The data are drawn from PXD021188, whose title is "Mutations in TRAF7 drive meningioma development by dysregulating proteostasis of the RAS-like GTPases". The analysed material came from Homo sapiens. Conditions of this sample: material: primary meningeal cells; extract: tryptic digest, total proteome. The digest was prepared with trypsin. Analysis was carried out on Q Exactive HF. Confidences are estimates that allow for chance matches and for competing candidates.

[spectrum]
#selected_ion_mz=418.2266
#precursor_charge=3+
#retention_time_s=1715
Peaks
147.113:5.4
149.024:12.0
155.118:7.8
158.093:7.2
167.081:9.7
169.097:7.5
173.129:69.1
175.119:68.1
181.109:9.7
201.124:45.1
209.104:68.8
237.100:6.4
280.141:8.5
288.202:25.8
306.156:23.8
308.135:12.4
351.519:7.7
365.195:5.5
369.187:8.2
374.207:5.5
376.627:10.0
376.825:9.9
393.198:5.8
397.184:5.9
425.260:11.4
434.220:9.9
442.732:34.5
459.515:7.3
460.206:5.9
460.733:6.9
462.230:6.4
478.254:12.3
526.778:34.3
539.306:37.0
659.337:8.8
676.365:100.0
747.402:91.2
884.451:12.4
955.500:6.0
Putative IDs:
#1 LSPAHAHNHLR | 99%
Modifications: none; Calculated mass: 1251.6585 Da; Mass error: -0.4 ppm; Share of listed intensity explained: 86%; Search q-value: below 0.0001; Protein: Zinc finger SWIM domain-containing protein 8 (ZSWIM8, A7E2V4); Species: Homo sapiens; Neutral mass: 1251.658 Da; Residues the ladder does not order: L1-S2
Assignments: 158.09 is y1-NH3; 169.10 is PA internal; 173.13 is a2; 175.12 is y1; 181.11 is AH-CO internal; 201.12 is b2; 209.10 is AH internal; 280.14 is AHA internal; 288.20 is y2; 306.16 is PAH internal; 351.52 is y9+++; 365.20 is NHL internal; 374.21 is y6++; 425.26 is y3; 434.22 is y7-NH3++; 442.73 is y7++; 460.21 is HAHN internal; 478.25 is y8++; 526.78 is y9++; 539.31 is y4; 659.34 is y5-NH3; 676.37 is y5; 747.40 is y6; 884.45 is y7; 955.50 is y8